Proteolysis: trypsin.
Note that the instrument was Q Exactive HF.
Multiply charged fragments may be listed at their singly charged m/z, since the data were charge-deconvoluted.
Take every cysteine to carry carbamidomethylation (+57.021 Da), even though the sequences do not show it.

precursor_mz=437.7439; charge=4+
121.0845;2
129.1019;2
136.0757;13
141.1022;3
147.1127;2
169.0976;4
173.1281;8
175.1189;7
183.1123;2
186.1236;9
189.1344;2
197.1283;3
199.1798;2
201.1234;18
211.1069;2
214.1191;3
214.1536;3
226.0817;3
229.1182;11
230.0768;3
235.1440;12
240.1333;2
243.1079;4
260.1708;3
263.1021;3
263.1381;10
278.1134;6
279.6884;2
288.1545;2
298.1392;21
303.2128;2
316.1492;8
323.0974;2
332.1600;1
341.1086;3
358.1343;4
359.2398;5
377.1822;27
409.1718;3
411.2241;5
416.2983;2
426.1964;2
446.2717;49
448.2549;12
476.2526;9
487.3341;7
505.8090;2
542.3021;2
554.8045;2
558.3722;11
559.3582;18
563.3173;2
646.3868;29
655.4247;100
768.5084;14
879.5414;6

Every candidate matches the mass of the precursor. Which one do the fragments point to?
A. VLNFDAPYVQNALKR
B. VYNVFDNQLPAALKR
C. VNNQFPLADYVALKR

B, peptide VYNVFDNQLPAALKR. The b and y ion matches total 4 for A, 13 for B and 5 for C.

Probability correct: 99%
Peak identities:
y(1) 175.12
y(2) 303.21
y(3) 416.30
y(4) 487.33
y(5) 558.37
y(5)(2+) 279.69
y(6) 655.42
y(7) 768.51
y(9)(2+) 505.81
y(10)(2+) 563.32
b(2) 263.14
b(3) 377.18
b(4) 476.25
y(8)-NH3 879.54
y(10)-NH3(2+) 554.80
a(2) 235.14
a(4) 448.25
PA-CO internal 141.10
PA internal 169.10
NV-CO internal 186.12
NV internal 214.12
DN internal 230.08
PAA internal 240.13
NQ internal 243.11
FD internal 263.10
YN internal 278.11
DNQ internal 358.13
immonium Y 136.08